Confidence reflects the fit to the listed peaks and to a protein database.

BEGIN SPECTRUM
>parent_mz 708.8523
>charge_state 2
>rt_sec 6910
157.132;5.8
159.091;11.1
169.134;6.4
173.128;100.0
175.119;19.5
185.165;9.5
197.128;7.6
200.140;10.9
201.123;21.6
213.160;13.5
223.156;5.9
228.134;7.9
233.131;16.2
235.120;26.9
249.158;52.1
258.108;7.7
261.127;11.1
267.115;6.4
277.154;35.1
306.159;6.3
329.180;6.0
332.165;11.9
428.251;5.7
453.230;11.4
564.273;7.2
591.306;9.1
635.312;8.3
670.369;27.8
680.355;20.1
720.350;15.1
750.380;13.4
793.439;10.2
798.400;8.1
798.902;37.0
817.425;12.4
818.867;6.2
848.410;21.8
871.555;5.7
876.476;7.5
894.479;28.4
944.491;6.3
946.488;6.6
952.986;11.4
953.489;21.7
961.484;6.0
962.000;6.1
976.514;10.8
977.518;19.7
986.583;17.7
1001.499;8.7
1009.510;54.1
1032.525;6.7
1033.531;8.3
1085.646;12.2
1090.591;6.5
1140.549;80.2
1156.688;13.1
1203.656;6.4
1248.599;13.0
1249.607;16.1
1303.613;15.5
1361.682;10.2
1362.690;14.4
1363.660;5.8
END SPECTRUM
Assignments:
mz,ion
175.12,y1
306.16,y2
453.23,y3
680.36,y5
793.44,y6
894.48,y7
1009.51,y8
1140.55,y9
1303.61,y10
277.15,b2
332.17,y5-NH3(2+)
876.48,y7-H2O
249.16,a2
329.18,int TLN
Putative peptide: IYMDTLNIFMR 0.99
Theoretical neutral mass: 1415.6941 Da
Bonds covered: 9 of 10
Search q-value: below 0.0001
From protein: Growth hormone-inducible transmembrane protein (Ghitm, G3HLR4)
Species: Cricetulus griseus
Precursor neutral mass: 1415.690 Da
Order not shown by the fragments: N7-I8

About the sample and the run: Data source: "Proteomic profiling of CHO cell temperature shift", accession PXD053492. Species of origin: Cricetulus griseus. Sample conditions: strain: CHO-K1 (monoclonal antibody producing); material: cells; medium: SFM-II; treatment: temperature shift to 31 °C. Protease: trypsin. Recorded with HCD fragmentation (instrument: Orbitrap Eclipse).